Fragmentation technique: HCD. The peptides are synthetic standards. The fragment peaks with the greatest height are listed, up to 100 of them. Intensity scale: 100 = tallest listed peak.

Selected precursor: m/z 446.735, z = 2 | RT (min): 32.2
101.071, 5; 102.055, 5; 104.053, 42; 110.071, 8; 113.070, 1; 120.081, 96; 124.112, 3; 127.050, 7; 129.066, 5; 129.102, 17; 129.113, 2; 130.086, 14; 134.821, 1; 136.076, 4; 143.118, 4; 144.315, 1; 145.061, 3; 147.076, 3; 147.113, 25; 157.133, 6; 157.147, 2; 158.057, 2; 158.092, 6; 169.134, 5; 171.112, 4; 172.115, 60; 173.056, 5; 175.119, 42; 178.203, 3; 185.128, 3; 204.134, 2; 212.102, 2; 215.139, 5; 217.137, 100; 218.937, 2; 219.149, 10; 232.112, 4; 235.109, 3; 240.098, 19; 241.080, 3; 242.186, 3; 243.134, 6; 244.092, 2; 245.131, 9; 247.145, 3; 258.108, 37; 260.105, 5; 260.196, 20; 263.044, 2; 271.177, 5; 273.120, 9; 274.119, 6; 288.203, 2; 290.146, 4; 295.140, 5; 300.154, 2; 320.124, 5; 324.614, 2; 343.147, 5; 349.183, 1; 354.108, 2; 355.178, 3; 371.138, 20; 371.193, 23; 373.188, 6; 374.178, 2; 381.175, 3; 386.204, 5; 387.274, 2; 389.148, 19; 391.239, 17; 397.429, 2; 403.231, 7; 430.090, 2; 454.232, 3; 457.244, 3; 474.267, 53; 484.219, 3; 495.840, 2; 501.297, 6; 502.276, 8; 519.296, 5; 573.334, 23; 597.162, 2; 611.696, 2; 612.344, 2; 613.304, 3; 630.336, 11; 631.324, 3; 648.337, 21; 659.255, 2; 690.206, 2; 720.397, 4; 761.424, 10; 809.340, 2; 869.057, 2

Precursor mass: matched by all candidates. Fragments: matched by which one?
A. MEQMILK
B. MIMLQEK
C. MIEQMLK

Final answer: C, MIEQMLK. Totals of matched b and y ions: 4 for A, 4 for B and 8 for C.

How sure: near certain, 99%
Identified fragments:
101.071,Q immonium
102.055,E immonium
104.053,M immonium
129.102,y(1)-H2O
130.086,y(1)-NH3
147.113,y(1)
217.137,a(2)
242.186,y(2)-H2O
245.131,b(2)
260.196,y(2)
371.138,int EQM-H2O
371.193,int IEQ
373.188,int QML
374.178,b(3)
389.148,int EQM
391.239,y(3)
484.219,b(4)-H2O
502.276,y(4)-NH3
519.296,y(4)
630.336,y(5)-H2O
648.337,y(5)
761.424,y(6)